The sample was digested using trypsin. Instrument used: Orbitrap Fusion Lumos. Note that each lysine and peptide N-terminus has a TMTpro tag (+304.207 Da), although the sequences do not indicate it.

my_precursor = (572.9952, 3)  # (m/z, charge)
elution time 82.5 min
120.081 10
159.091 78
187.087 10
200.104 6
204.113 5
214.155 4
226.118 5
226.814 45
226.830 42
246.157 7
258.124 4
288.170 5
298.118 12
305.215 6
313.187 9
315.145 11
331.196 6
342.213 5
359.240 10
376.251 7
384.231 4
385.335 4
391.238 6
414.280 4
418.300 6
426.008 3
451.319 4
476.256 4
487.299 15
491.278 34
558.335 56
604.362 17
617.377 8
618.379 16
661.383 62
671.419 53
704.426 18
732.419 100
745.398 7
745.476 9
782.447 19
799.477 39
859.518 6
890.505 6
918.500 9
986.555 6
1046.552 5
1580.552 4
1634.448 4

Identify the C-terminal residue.
Arginine (R).

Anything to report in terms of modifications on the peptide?
No.

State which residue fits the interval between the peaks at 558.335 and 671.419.
That is a gap of 113.084, so it matches leucine or isoleucine (L/I) (residue mass 113.084).

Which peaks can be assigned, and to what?
246.157 y2 +AR
359.240 y3 +L
487.299 y4 +Q
558.335 y5 +A
671.419 y6 +I
799.477 y7 +Q
376.251 b1 +A
491.278 b2 +D
604.362 b3 +L
661.383 b4 +G
732.419 b5 +A
918.500 b6 +W
1046.552 b7 +Q
342.213 y3-NH3
782.447 y7-NH3
704.426 a5
890.505 a6
200.104 int(AQ)
258.124 int(AW)
313.187 int(QIA)
315.145 int(WQ)
159.091 immonium W
305.215 cleaved tag

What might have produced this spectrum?
ADLGAWQIAQLAR
Confidence: 99%

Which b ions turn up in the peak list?
b1, b2, b3, b4, b5, b6 and b7.